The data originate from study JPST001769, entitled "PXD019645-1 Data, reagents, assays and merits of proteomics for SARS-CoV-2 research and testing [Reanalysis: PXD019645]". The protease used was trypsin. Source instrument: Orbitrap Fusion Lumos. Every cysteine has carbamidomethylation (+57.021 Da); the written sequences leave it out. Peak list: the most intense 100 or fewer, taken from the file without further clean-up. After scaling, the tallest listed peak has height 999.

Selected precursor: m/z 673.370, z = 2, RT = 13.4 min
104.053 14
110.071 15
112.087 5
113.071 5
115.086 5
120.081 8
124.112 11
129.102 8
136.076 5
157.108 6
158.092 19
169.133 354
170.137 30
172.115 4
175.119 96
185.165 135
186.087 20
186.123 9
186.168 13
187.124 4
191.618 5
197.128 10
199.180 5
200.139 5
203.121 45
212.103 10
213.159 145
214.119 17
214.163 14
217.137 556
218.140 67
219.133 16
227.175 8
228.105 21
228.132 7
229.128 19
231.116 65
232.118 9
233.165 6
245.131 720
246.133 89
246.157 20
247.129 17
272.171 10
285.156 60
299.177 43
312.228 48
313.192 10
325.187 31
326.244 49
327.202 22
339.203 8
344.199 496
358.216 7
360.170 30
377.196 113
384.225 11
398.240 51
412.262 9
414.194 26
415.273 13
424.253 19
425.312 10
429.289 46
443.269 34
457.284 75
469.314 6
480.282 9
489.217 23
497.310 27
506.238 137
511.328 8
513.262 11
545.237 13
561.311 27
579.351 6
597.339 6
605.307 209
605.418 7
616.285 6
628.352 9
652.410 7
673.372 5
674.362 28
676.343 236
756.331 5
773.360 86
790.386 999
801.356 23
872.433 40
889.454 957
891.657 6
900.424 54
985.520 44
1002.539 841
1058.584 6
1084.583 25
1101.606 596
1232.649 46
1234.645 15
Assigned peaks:
175.119 → y1
246.157 → y2
377.196 → y3
506.238 → y4
605.307 → y5
676.343 → y6
790.386 → y7
889.454 → y8
1002.539 → y9
1101.606 → y10
1232.649 → y11
245.131 → b2
344.199 → b3
457.284 → b4
157.108 → y1-H2O
158.092 → y1-NH3
229.128 → y2-NH3
360.170 → y3-NH3
489.217 → y4-NH3
773.360 → y7-NH3
872.433 → y8-NH3
985.520 → y9-NH3
1084.583 → y10-NH3
217.137 → a2
429.289 → a4
673.372 → precursor^2
185.165 → int(VL-CO)
186.087 → int(NA)
186.123 → int(VN-CO)
203.121 → int(MV-CO)
213.159 → int(VL)
214.119 → int(VN)
231.116 → int(MV)
285.156 → int(VNA)
312.228 → int(VLV)
327.202 → int(LVN)
384.225 → int(VNAV)
398.240 → int(LVNA)
414.194 → int(NAVE)
443.269 → int(MVLV)
104.053 → M immonium
112.087 → R-NH3 immonium
186.168 → int(VL-CO)+i
214.163 → int(VL)+i
218.140 → a2+i
232.118 → int(MV)+i
246.133 → b2+i
Best hit: LMVLVNAVEMAR
Assignment confidence: 99%
Mods: none
Formula: C58H104N16O16S2
Calculated monoisotopic mass: 1344.7258 Da
Intensity explained: 87%
Cleavages seen: 11 of 11
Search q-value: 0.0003
Observed mass: 1344.725 Da
Residues whose order the peaks leave open: none